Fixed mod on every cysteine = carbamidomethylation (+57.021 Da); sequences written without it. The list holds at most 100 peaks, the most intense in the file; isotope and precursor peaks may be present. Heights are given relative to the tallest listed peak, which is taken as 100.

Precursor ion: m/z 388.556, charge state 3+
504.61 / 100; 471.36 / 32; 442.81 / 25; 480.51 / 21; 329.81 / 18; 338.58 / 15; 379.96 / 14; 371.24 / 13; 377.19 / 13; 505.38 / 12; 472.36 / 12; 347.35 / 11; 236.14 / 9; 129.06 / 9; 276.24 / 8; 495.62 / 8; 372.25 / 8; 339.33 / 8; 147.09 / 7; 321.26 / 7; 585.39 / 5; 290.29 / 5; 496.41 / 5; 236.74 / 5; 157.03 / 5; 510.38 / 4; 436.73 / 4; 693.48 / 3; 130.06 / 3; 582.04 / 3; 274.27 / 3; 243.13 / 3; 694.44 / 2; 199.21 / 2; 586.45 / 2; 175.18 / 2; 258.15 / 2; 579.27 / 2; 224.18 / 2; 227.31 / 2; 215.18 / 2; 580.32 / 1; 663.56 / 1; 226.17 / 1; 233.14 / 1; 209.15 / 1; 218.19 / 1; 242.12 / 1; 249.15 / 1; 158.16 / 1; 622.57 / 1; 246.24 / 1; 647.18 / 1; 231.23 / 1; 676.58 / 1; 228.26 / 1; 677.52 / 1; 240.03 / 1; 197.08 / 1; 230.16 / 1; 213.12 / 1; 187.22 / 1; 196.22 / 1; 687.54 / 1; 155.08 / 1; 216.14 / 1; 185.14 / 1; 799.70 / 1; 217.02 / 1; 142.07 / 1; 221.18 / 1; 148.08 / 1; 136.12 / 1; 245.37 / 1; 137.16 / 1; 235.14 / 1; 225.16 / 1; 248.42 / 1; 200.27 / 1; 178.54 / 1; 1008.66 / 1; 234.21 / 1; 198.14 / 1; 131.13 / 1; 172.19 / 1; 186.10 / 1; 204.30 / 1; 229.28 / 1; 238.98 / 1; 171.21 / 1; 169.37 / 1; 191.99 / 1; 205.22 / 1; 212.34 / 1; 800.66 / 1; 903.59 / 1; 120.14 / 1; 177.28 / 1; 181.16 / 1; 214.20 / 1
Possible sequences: {"GVAHLTNPQVK": 0.90}
Modified residues: none; Formula: C51H86N16O15; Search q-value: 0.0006; Species: Staphylococcus aureus; Order not fixed by the main ion series: G1-V2, A3-T6, P8-V10
What each peak is:
* 147.09 = y1
* 471.36 = y4
* 236.14 = y4(2+)
* 585.39 = y5
* 504.61 = y9(2+)
* 157.03 = b2
* 579.27 = b6
* 290.29 = b6(2+)
* 693.48 = b7
* 347.35 = b7(2+)
* 129.06 = a2 or y1-H2O
* 338.58 = b7-H2O(2+) or b7-NH3(2+)
* 495.62 = y9-H2O(2+) or y9-NH3(2+)
* 472.36 = y4 isotope
* 586.45 = y5 isotope

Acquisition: Organism(s): Staphylococcus aureus subsp. aureus str. Newman. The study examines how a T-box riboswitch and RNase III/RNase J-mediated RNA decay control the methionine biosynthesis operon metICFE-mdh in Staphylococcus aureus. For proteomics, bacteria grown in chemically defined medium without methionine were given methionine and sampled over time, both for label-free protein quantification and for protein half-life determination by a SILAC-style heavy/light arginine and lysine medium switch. Sample details: strain: Newman; material: cells; medium: chemically defined medium without methionine; treatment: methionine addition after methionine deprivation; dose: 10 mM methionine. Cleavage enzyme: trypsin. MS2 resolution: low (0.5 m/z tolerance).